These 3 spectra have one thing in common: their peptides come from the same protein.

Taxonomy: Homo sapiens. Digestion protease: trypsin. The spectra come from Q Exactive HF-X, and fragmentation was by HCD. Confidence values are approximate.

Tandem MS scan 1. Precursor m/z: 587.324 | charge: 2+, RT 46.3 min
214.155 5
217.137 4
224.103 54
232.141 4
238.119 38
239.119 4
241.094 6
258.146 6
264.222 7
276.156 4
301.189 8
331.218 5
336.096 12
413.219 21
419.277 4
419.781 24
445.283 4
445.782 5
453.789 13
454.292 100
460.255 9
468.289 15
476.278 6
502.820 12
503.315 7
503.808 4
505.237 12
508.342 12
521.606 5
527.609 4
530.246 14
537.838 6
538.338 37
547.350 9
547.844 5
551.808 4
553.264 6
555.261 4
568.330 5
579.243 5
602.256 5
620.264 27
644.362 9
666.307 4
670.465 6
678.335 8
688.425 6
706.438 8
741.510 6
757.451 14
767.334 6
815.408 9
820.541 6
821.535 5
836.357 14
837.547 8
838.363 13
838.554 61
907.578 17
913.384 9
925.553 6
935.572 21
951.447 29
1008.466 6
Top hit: APS[Phospho]PAR[Label:13C(6)]PFLK[Label:2H(4)]
Estimated confidence: 99%
Peak identities: 264.222 = y2; 508.342 = y4; 670.465 = y5; 741.510 = y6; 838.554 = y7; 419.781 = y7^2; 551.808 = y9^2; 336.096 = b3; 666.307 = b6; 821.535 = y7-NH3; 907.578 = y8-H3PO4; 454.292 = y8-H3PO4^2; 502.820 = y9-H3PO4^2; 238.119 = b3-H3PO4; 568.330 = b6-H3PO4; 538.338 = prec-H3PO4^2; 331.218 = int(PAR[Label:13C(6)]); 688.425 = int(PAR[Label:13C(6)]PFL)

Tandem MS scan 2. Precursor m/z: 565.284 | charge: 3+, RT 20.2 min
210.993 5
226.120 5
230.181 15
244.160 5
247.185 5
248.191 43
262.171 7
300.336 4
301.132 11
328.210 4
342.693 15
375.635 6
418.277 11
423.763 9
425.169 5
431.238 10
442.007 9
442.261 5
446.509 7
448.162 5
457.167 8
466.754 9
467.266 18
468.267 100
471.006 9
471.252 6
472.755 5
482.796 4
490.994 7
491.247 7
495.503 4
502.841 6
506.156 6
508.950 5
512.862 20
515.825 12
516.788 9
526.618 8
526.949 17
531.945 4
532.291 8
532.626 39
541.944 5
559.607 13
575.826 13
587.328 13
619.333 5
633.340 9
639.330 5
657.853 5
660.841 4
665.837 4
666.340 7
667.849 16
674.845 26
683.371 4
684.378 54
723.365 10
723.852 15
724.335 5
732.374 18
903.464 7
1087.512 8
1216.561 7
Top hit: K[Label:2H(4)]ES[Phospho]DGEESR[Label:13C(6)]LPQPK[Label:2H(4)]
Estimated confidence: 99%
Peak identities: 248.191 = y2; 418.277 = y7^2; 482.796 = y8^2; 575.826 = y10^2; 633.340 = y11^2; 262.171 = b2; 230.181 = y2-H2O; 667.849 = y12-H3PO4^2; 732.374 = y13-H3PO4^2; 244.160 = b2-H2O; 674.845 = b12-H3PO4^2; 723.365 = b13-H3PO4^2; 532.626 = prec-H3PO4^3; 559.607 = prec-NH3^3

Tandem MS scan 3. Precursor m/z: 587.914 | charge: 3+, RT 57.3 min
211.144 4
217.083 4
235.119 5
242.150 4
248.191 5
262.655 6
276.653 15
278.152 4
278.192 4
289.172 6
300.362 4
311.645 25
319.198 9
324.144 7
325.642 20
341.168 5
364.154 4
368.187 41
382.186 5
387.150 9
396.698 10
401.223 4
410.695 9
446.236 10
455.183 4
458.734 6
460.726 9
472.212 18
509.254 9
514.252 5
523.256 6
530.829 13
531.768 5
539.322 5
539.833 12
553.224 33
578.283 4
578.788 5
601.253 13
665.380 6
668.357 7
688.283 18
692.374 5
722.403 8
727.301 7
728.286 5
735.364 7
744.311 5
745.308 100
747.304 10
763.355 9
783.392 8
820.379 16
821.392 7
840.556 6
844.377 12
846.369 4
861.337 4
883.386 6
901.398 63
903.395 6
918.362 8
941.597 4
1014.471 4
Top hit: GR[Label:13C(6)]S[Phospho]PS[Phospho]PIGVGSEMC[Carbamidomethyl]R[Label:13C(6)]
Estimated confidence: 99%
Peak identities: 341.168 = y2; 472.212 = y3; 601.253 = y4; 688.283 = y5; 745.308 = y6; 844.377 = y7; 901.398 = y8; 1014.471 = y9; 387.150 = b3; 861.337 = b7; 918.362 = b8; 324.144 = y2-NH3; 455.183 = y3-NH3; 727.301 = y6-H2O; 728.286 = y6-NH3; 364.154 = y6-H2O^2; 883.386 = y8-H2O; 289.172 = b3-H3PO4; 553.224 = b5-H3PO4; 325.642 = b6-H3PO4^2; 763.355 = b7-H3PO4; 382.186 = b7-H3PO4^2; 820.379 = b8-H3PO4; 410.695 = b8-H3PO4^2; 211.144 = int(PI); 217.083 = int(SE)

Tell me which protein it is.
Microtubule cross-linking factor 1 (MTCL1, Q9Y4B5).